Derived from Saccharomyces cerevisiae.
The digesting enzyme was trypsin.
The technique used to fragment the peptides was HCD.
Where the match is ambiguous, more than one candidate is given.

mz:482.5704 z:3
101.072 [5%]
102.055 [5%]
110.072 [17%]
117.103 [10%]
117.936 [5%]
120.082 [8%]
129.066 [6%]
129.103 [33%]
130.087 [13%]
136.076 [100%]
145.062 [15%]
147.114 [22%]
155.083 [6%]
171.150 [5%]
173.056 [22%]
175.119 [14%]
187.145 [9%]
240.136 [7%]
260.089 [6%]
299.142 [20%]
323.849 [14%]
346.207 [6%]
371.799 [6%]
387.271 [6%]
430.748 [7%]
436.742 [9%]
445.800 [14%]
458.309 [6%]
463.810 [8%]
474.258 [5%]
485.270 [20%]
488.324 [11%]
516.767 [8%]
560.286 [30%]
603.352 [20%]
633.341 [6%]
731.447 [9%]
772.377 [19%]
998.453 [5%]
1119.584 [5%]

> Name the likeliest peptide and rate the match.
YYSGDEKDSLIR (99%)

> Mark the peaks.
Imm-E = 102.055 | Imm-Y = 136.076 | internal-SG = 145.062 | internal-GD = 173.056 | y1 = 175.119 | internal-SGD = 260.089 | a2 = 299.142 | y7^2+ = 430.748 | y4 = 488.324 | y9^2+ = 516.767 | y10^2+ = 560.286 | y5 = 603.352 | y6 = 731.447 | y10 = 1119.584

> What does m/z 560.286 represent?
m/z 560.286: y10^2+, the last 10 residues (SGDEKDSLIR), charge 2+.